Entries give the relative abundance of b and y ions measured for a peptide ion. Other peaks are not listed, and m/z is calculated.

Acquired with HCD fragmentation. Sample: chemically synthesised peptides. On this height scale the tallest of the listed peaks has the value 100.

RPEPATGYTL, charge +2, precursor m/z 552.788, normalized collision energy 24
132.102	15	y1
233.150	57	y2
254.161	3	b2
355.185	2	b7^2+
383.204	5	b3
396.213	2	y3
436.717	13	b8^2+
487.241	66	b9^2+
551.294	9	b5
554.282	2	y5
652.341	11	b6
709.363	33	b7
722.372	3	y7
872.426	100	b8
973.474	32	b9

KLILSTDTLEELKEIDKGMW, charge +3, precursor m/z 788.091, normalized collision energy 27
205.097	71	y1
242.186	43	b2
355.270	43	b3
468.354	29	b4
521.254	14	y4
560.297	14	y9^2+
796.405	14	y13^2+
904.443	14	y15^2+
921.509	14	b16^2+
947.959	71	y16^2+
985.593	29	b9
1004.501	71	y17^2+
1006.503	29	y8
1061.043	100	y18^2+
1079.587	43	b19^2+
1117.585	43	y19^2+
1248.629	14	y10

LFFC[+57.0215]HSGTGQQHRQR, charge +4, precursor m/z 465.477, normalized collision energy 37
175.119	22	y1
261.160	3	b2
303.178	6	y2
431.217	22	y11^3+
455.242	6	y7^2+
484.560	14	y12^3+
505.766	3	y8^2+
533.583	3	y13^3+
534.276	42	y9^2+
577.792	100	y10^2+
582.606	2	y14^3+
646.322	67	y11^2+
726.337	34	y12^2+
799.871	3	y13^2+

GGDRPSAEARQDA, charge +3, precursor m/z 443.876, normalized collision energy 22
115.050	15	b2
193.593	5	b4^2+
205.082	13	y2
230.077	3	b3
242.119	10	b5^2+
280.643	7	y5^2+
285.635	17	b6^2+
321.154	63	b7^2+
333.140	3	y3
345.164	15	y6^2+
380.683	10	y7^2+
385.675	57	b8^2+
386.178	30	b4
421.194	11	b9^2+
472.725	6	y9^2+
489.242	28	y4
499.244	19	b10^2+
550.776	10	y10^2+
560.279	97	y5
563.273	32	b11^2+
570.263	25	b6
608.289	64	y11^2+
620.787	100	b12^2+
636.800	12	y12^2+
641.300	53	b7
689.321	52	y6
760.358	7	y7
770.343	14	b8
847.390	3	y8

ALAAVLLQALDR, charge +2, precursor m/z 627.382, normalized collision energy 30
175.119	14	y1
185.128	39	b2
256.166	44	b3
290.146	14	y2
327.203	45	b4
426.271	23	b5
474.267	20	y4
539.355	20	b6
602.326	43	y5
715.410	65	y6
828.494	100	y7
927.562	42	y8
998.599	25	y9
1069.636	34	y10

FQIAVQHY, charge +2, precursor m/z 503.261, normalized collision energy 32
182.081	9	y1
276.134	98	b2
309.156	2	y5^2+
319.140	100	y2
389.218	7	b3
447.199	21	y3
460.255	2	b4
546.267	21	y4
617.304	54	y5
730.388	60	y6
858.447	3	y7

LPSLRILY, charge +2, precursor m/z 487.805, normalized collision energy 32
182.081	13	y1
211.144	6	b2
284.184	5	b5^2+
295.165	3	y2
298.176	1	b3
340.726	17	b6^2+
397.268	1	b7^2+
431.263	100	y7^2+
564.350	5	y4
567.361	8	b5
677.434	14	y5
680.445	16	b6
764.466	76	y6
793.529	4	b7
861.519	50	y7